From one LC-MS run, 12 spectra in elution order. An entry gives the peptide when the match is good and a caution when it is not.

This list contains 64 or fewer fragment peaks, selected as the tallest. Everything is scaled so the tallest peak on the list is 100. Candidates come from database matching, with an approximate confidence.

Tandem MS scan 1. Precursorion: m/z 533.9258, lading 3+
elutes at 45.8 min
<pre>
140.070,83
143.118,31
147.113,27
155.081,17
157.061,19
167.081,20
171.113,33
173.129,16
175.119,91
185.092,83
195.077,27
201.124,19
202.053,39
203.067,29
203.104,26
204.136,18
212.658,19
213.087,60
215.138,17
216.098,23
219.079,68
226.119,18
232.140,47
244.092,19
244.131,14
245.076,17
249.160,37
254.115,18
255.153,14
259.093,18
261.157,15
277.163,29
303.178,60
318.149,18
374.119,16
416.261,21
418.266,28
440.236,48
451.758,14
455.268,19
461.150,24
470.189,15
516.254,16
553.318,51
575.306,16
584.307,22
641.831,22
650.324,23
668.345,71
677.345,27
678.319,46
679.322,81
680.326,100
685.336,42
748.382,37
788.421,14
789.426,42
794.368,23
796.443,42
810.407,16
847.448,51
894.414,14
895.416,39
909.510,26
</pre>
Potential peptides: {"ETSDEEIKDLHQR": "confident, 99%"}
Peak labels: y1+ = 175.119 | a2+ = 203.104 | b2-H2O+ = 213.087 | y4++ = 277.163 | y2+ = 303.178 | internal DEE = 374.119 | y3+ = 440.236 | y7++ = 455.268 | internal SDEE = 461.150 | y4+ = 553.318 | y9-H2O++ = 575.306 | y9++ = 584.307 | y10++ = 641.831 | y5-H2O+ = 650.324 | y5+ = 668.345 | y11++ = 685.336 | y6+ = 796.443 | y7+ = 909.510

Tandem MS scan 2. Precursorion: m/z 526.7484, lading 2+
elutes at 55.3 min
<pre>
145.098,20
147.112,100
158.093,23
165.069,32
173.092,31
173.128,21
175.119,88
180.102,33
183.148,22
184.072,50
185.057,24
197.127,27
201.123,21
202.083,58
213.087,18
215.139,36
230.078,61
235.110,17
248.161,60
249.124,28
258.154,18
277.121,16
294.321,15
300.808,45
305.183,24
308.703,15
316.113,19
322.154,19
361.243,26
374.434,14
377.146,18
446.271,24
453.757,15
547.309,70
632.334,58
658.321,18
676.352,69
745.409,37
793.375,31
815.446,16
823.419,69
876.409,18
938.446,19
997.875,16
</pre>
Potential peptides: {"NN(+0.98)FEGEITK": "fairly confident, 85%", "N(+0.98)NFEGEITK": "doubtful, 10%"}
Peak labels (first sequence): y1+ = 147.112 | a2+ = 202.083 | b2+ = 230.078 | y2+ = 248.161 | internal EGE = 316.113 | y3+ = 361.243 | b3+ = 377.146 | y5+ = 547.309 | y6+ = 676.352 | y7+ = 823.419 | y8+ = 938.446

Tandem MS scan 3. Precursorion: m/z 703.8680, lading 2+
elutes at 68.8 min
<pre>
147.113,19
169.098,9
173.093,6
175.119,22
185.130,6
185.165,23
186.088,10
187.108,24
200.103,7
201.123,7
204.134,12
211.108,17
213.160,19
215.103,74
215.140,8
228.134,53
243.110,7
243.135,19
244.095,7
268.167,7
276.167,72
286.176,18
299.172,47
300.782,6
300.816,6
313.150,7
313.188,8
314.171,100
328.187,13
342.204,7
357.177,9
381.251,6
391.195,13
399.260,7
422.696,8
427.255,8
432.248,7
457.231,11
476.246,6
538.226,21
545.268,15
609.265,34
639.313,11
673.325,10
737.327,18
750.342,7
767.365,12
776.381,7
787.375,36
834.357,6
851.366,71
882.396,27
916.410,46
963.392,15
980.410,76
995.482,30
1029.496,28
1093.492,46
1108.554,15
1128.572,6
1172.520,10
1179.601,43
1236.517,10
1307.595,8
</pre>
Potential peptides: {"VQALLDQYNSQK": "confident, 99%"}
Peak labels: y1+ = 147.113 | b2-NH3+ = 211.108 | b2+ = 228.134 | b3+ = 299.172 | internal QAL = 313.188 | internal LLD = 342.204 | internal LDQ = 357.177 | y4+ = 476.246 | y5+ = 639.313 | y6-NH3+ = 750.342 | y6+ = 767.365 | y7+ = 882.396 | y8+ = 995.482 | y9+ = 1108.554 | y10+ = 1179.601

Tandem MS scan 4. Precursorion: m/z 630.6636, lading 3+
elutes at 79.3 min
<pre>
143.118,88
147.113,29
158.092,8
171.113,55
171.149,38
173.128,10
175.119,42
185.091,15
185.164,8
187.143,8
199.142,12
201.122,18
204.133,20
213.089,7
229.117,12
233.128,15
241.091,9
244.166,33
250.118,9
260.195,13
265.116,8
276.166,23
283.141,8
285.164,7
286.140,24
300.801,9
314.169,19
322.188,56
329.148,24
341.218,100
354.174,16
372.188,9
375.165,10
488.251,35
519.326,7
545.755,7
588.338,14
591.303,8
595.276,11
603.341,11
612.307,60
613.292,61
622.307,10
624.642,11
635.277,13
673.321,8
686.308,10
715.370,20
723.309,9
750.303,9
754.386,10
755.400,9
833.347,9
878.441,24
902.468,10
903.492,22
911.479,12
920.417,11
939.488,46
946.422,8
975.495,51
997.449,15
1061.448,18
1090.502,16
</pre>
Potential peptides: not identified

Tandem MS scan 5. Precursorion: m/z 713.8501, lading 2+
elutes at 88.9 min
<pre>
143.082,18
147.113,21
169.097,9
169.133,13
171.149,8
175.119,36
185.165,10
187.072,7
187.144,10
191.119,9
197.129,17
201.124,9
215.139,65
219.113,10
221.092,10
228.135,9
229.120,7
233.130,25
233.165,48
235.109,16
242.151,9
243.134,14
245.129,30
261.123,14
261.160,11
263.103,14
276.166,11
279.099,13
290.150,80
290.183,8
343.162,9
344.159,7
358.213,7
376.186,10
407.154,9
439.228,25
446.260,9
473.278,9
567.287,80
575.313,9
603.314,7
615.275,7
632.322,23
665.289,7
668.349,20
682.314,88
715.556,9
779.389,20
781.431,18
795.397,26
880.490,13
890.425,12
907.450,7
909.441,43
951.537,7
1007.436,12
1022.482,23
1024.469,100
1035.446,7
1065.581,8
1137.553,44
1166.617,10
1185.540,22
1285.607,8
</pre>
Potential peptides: {"AAFIDNLN(+0.98)QYTR": "confident, 98%"}
Peak labels: b2+ = 143.082 | y1+ = 175.119 | internal AF-CO = 191.119 | internal ID-CO = 201.124 | internal AF = 219.113 | internal NL = 228.135 | internal ID = 229.120 | internal FI-CO = 233.165 | internal FI = 261.160 | y2+ = 276.166 | b3+ = 290.150 | internal IDN = 343.162 | internal FID = 376.186 | internal N(+0.98)QY = 407.154 | y3+ = 439.228 | y4+ = 567.287 | b6-NH3+ = 615.275 | y5-NH3+ = 665.289 | y5+ = 682.314 | y6+ = 795.397 | y7+ = 909.441 | y8-NH3+ = 1007.436 | y8+ = 1024.469 | y9+ = 1137.553

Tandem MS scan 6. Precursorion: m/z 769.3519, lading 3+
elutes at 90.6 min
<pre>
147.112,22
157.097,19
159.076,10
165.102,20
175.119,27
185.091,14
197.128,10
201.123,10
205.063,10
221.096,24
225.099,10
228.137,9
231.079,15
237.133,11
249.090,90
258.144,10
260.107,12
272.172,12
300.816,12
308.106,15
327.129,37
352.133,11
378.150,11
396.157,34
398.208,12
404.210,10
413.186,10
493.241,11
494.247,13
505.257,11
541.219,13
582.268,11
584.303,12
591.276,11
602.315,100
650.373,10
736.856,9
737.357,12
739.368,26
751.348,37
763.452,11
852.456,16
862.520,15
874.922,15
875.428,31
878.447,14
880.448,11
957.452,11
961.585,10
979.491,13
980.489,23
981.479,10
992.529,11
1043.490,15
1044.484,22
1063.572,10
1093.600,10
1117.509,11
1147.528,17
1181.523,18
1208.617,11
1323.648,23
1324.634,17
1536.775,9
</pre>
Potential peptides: {"M(+15.99)TFC(+57.02)PDNVDDLQLHPTQEK isolated at M+2": "confident, 99%"}
Peak labels: y1+ = 147.112 | b2-CH4SO+ = 185.091 | a2+ = 221.096 | b2-H2O+ = 231.079 | b2+ = 249.090 | y2-H2O+ = 258.144 | internal FC(+57.02) = 308.106 | internal PDN = 327.129 | b3-H2O+ = 378.150 | b3+ = 396.157 | y3+ = 404.210 | y4+ = 505.257 | internal PDNVD = 541.219 | y5-H2O+ = 584.303 | y5+ = 602.315 | y6+ = 739.368 | y7+ = 852.456 | y15++ = 874.922 | y15++ iso1 = 875.428 | y9+ = 1093.600 | y10+ = 1208.617 | y11+ = 1323.648 | y13+ = 1536.775

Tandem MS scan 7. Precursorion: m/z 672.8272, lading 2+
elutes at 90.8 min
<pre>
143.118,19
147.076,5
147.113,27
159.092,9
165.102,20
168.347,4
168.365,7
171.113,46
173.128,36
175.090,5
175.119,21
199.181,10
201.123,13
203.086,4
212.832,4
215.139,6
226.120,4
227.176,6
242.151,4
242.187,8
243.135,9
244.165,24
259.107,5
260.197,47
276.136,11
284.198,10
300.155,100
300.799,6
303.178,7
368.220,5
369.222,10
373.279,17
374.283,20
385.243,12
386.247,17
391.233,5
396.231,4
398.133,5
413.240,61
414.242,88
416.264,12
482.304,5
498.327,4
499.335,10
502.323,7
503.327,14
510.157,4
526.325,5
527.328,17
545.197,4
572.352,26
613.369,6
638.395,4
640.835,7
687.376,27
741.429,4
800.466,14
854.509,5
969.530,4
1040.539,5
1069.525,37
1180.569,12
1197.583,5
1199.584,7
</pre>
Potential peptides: {"FQN(-17.03)GDIDGVLQR": "leaning, 70%"}
Peak labels: y1+ = 175.119 | b2-NH3+ = 259.107 | b2+ = 276.136 | y2+ = 303.178 | y3+ = 416.264 | b5+ = 545.197 | y5+ = 572.352 | y6+ = 687.376 | y7+ = 800.466 | y10+ = 1069.525 | y11-NH3+ = 1180.569 | y11+ = 1197.583

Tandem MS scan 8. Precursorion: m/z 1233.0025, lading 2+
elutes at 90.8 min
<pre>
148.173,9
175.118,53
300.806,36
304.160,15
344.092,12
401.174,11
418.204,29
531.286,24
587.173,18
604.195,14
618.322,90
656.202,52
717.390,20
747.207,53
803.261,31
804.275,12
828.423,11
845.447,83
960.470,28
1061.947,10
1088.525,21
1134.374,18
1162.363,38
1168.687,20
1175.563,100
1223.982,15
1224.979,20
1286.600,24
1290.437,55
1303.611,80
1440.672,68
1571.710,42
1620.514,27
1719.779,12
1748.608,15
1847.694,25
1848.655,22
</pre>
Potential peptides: {"C(+39.99)AEENC(+57.02)FMHQSQDQVSLNER": "leaning, 70%"}
Peak labels: y1+ = 175.118 | y2+ = 304.160 | b3+ = 344.092 | y3-NH3+ = 401.174 | y3+ = 418.204 | y4+ = 531.286 | b5+ = 587.173 | y5+ = 618.322 | y6+ = 717.390 | b6+ = 747.207 | y7-NH3+ = 828.423 | y7+ = 845.447 | y8+ = 960.470 | y9+ = 1088.525 | a9+ = 1134.374 | b9+ = 1162.363 | y10+ = 1175.563 | precursor-H2O++ = 1223.982 | y11-NH3+ = 1286.600 | b10+ = 1290.437 | y11+ = 1303.611 | y12+ = 1440.672 | y13+ = 1571.710 | b14+ = 1748.608 | b15+ = 1847.694

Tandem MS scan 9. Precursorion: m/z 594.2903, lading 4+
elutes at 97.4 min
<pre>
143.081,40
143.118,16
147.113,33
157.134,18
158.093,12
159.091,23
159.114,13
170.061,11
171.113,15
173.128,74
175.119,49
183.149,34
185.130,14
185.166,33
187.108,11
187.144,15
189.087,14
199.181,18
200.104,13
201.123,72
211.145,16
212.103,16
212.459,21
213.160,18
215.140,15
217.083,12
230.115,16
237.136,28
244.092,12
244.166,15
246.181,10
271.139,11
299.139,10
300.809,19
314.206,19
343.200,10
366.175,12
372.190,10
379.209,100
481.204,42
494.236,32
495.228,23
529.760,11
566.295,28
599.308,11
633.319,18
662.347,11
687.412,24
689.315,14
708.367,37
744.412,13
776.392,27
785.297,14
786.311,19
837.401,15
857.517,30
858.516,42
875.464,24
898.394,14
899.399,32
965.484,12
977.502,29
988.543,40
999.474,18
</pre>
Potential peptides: {"AAQDSDLVKHEVDQELTDGFR isolated at M+1": "fairly confident, 90%"}
Peak labels: b2+ = 143.081 | y1-NH3+ = 158.093 | y1+ = 175.119 | b3+ = 271.139 | internal HEV = 366.175 | y3+ = 379.209 | internal HEVD = 481.204 | y4+ = 494.236 | y6+ = 708.367 | y7+ = 837.401

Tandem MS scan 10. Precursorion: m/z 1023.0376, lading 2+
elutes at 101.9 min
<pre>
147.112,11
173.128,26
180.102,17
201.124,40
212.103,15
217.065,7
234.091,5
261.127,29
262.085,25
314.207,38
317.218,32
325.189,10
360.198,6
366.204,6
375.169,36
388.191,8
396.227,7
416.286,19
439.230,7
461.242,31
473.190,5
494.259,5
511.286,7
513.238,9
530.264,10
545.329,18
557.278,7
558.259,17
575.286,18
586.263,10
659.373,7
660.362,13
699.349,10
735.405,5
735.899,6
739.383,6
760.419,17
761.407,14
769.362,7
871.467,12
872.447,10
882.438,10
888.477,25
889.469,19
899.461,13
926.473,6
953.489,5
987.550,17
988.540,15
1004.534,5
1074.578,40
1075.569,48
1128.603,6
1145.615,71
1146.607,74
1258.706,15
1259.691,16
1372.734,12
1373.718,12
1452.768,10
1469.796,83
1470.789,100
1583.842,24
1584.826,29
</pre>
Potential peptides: {"TVLM(+15.99)NPNIASVQTNEVGLK isolated at M+1": "tentative, 55%", "TVLM(+15.99)NPNIASVQTN(+0.98)EVGLK": "doubtful, 25%"}
Peak labels (first sequence): y1+ = 147.112 | a2+ = 173.128 | b2+ = 201.124 | internal NP = 212.103 | internal M(+15.99)N-CO = 234.091 | internal LM(+15.99) = 261.127 | internal M(+15.99)N = 262.085 | b3+ = 314.207 | y3+ = 317.218 | internal PNI = 325.189 | internal VLM(+15.99) = 360.198 | internal LM(+15.99)N = 375.169 | internal PNIA = 396.227 | y4+ = 416.286 | internal NPNI = 439.230 | b4+ = 461.242 | b5-CH4SO+ = 511.286 | y5+ = 545.329 | b5-H2O+ = 557.278 | b5-NH3+ = 558.259 | b5+ = 575.286 | y6+ = 659.373 | y14++ = 735.405 | y7+ = 760.419 | b7-NH3+ = 769.362 | a8+ = 871.467 | b8-NH3+ = 882.438 | y8+ = 888.477 | b8+ = 899.461 | y9+ = 987.550 | y10+ = 1074.578 | y11+ = 1145.615 | y12+ = 1258.706 | y13+ = 1372.734 | y14-NH3+ = 1452.768 | y14+ = 1469.796 | y14+ iso1 = 1470.789 | y15+ = 1583.842

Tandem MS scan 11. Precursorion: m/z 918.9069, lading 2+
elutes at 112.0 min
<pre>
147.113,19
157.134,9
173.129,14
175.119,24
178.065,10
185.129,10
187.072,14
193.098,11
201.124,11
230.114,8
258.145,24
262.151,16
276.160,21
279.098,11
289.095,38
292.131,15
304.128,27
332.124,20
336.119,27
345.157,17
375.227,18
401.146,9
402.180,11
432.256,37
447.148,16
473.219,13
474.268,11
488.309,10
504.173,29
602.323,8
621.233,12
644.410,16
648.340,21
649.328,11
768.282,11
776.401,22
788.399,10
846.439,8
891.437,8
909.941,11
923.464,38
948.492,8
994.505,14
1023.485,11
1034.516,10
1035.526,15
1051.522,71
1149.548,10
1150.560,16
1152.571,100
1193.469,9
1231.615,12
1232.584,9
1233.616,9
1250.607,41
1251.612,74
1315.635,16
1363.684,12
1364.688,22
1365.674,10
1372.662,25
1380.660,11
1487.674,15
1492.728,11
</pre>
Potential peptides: {"EGYN(+0.98)GYTGAFQC(+57.02)LVEK": "confident, 99%"}
Peak labels: y1+ = 147.113 | b2+ = 187.072 | internal TGA = 230.114 | y2-H2O+ = 258.145 | y2+ = 276.160 | internal YN(+0.98) = 279.098 | internal QC(+57.02) = 289.095 | b3-H2O+ = 332.124 | internal GYN(+0.98) = 336.119 | y3+ = 375.227 | internal QC(+57.02)L = 402.180 | b4-H2O+ = 447.148 | y4+ = 488.309 | b5-H2O+ = 504.173 | y5+ = 648.340 | y11-H2O++ = 649.328 | b7-H2O+ = 768.282 | y6+ = 776.401 | y7+ = 923.464 | y8+ = 994.505 | y9-NH3+ = 1034.516 | y9+ = 1051.522 | y10+ = 1152.571 | y11+ = 1315.635 | y12+ = 1372.662 | y13+ = 1487.674

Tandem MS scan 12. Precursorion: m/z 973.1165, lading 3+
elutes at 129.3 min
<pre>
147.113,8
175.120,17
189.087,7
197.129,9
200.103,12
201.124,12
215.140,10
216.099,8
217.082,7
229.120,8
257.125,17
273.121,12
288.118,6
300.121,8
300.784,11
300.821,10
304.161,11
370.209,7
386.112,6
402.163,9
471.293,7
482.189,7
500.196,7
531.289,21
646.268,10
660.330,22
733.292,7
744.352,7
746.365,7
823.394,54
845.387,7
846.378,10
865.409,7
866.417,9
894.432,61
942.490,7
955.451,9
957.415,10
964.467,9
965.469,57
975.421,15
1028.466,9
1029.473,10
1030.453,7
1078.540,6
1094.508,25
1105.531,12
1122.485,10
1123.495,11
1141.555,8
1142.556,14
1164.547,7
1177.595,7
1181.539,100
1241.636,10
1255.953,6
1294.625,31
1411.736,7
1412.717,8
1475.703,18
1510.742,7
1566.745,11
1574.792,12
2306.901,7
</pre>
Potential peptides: {"ESTEAQSLEFVEGSQISEAAYENLER isolated at M+1": "confident, 98%"}
Peak labels: y1+ = 175.120 | a2+ = 189.087 | internal AQ = 200.103 | internal SL = 201.124 | internal QS = 216.099 | b2+ = 217.082 | internal GSQ = 273.121 | internal SEA = 288.118 | b3-H2O+ = 300.121 | y2+ = 304.161 | internal EGSQ = 402.163 | b5-H2O+ = 500.196 | y4+ = 531.289 | b6+ = 646.268 | y5+ = 660.330 | b7+ = 733.292 | y13-H2O++ = 746.365 | y6+ = 823.394 | b8+ = 846.378 | y7+ = 894.432 | b9-H2O+ = 957.415 | y8+ = 965.469 | b9+ = 975.421 | y9+ = 1094.508 | b10+ = 1122.485 | b10+ iso1 = 1123.495 | y10+ = 1181.539 | y11+ = 1294.625 | y14+ = 1566.745

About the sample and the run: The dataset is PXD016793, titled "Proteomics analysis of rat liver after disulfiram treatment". This sample is of Rattus norvegicus origin. The study asks how long-term dietary disulfiram changes the liver proteome in relation to its anti-obesity effects. Male Sprague-Dawley rats were fed standard diet alone or supplemented with a low or high dose of disulfiram for 12 weeks (8 per group). Livers were analysed by label-free proteomics. Experimental condition: strain: Sprague-Dawley; material: liver; treatment: none (standard diet alone); dose: 0 mg/kg body weight; medium: standard diet; time: 12 weeks. Proteins were cut into peptides with trypsin. The spectra come from Q Exactive, and fragmentation was by HCD.